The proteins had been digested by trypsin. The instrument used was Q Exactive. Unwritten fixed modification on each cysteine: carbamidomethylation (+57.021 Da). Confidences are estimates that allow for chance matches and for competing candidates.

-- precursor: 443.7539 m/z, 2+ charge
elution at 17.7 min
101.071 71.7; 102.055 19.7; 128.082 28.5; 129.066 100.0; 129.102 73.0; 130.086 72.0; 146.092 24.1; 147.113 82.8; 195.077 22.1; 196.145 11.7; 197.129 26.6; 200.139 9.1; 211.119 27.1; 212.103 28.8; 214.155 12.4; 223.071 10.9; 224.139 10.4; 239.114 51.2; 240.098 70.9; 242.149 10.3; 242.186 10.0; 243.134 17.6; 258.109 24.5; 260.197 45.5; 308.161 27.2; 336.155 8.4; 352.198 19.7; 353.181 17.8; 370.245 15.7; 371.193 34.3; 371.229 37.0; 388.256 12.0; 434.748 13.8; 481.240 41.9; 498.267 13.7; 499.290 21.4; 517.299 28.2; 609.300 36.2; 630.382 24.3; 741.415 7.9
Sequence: QQLEQLK, 0.99
Mods: none
Elemental formula: C38H67N11O13
Precursor mass error: +1.4 ppm
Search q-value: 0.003
Neutral mass: 885.493 Da
Residues whose order the peaks leave open: none
Annotation: 101.071 = a1, 102.055 = E immonium, 129.102 = y1-H2O, 130.086 = y1-NH3, 147.113 = y1, 214.155 = int QL-CO, 239.114 = b2-H2O, 240.098 = b2-NH3, 242.149 = int QL, 242.186 = y2-H2O, 243.134 = int LE, 258.109 = int EQ, 260.197 = y2, 352.198 = b3-H2O, 353.181 = b3-NH3, 370.245 = y3-H2O, 371.193 = int QLE, 371.229 = y3-NH3, 388.256 = y3, 434.748 = precursor-H2O^2, 481.240 = b4-H2O, 499.290 = y4-H2O, 517.299 = y4, 609.300 = b5-H2O, 630.382 = y5, 741.415 = y6-NH3